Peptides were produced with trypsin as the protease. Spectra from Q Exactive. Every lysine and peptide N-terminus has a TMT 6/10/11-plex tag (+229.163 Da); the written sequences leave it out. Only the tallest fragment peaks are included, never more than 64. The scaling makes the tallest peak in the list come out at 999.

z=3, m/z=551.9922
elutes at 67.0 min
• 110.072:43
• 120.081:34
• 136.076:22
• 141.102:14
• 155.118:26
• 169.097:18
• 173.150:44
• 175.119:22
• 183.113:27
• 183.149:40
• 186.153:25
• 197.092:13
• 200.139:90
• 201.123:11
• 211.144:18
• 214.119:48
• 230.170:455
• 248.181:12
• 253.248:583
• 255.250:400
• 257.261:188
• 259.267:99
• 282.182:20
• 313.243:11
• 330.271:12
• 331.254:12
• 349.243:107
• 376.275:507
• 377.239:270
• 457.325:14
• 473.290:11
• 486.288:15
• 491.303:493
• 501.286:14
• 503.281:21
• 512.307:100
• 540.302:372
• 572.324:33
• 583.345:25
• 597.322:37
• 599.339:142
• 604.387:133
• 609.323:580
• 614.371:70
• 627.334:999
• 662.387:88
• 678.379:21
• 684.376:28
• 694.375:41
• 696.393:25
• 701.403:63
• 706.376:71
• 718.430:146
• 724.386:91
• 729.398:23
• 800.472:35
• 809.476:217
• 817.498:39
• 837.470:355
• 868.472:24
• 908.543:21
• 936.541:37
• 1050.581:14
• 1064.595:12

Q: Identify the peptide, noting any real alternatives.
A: FYSPIVNIDK, 99%

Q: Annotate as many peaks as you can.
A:
- 376.275: y1+ +K
- 491.303: y2+ +D
- 604.387: y3+ +I
- 718.430: y4+ +N
- 817.498: y5+ +V
- 377.239: b1+ +F
- 540.302: b2+ +Y
- 627.334: b3+ +S
- 724.386: b4+ +P
- 837.470: b5+ +I
- 936.541: b6+ +V
- 1050.581: b7+ +N
- 473.290: y2-H2O+
- 701.403: y4-NH3+
- 800.472: y5-NH3+
- 609.323: b3-H2O+
- 706.376: b4-H2O+
- 349.243: a1+
- 512.307: a2+
- 599.339: a3+
- 696.393: a4+
- 809.476: a5+
- 908.543: a6+
- 183.149: PI-CO internal
- 211.144: PI internal
- 214.119: VN internal
- 120.081: F immonium
- 136.076: Y immonium
- 230.170: whole tag

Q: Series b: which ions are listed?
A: b1, b2, b3, b4, b5, b6 and b7.

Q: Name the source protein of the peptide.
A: 60S ribosomal protein L27a-3 (KIW84_023057, A0A9D5B606, Pisum sativum), residues 68 to 77.

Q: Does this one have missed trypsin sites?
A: No, none.